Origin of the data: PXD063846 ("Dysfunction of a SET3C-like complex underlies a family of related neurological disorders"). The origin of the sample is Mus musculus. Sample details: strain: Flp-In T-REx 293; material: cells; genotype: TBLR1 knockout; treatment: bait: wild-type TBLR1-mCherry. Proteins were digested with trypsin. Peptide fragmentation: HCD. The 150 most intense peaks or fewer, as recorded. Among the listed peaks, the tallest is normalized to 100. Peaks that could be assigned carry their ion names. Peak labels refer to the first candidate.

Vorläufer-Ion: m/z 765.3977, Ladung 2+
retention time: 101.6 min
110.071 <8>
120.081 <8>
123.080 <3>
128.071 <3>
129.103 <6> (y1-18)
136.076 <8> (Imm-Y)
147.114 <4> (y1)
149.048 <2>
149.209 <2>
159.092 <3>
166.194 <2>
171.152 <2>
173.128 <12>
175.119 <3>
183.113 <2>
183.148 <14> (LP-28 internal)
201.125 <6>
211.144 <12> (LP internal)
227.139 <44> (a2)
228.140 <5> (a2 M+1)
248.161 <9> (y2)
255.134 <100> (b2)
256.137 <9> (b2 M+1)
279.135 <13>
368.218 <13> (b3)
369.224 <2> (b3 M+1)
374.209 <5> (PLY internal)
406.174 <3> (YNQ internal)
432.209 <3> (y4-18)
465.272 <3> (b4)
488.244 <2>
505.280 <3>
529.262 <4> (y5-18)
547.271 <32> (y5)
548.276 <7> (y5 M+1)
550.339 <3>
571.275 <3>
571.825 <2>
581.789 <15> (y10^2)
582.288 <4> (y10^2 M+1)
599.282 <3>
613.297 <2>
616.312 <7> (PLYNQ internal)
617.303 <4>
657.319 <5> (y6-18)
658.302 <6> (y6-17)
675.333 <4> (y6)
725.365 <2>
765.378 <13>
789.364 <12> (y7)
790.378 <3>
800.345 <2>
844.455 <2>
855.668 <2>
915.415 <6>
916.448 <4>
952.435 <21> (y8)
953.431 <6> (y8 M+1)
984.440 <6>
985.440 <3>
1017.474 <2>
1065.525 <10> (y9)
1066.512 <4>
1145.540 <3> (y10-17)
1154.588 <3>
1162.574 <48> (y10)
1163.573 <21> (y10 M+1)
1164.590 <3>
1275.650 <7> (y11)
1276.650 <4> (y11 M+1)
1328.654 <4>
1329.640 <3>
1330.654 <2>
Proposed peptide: (+26.02)-VELPLYNQPSDTK
Reliability: very likely
Modified residues: an acetaldehyde adduct on the N-terminus
Error: +2.3 ppm
Share of listed intensity explained: 74%
Precursor neutral mass: 1528.781 Da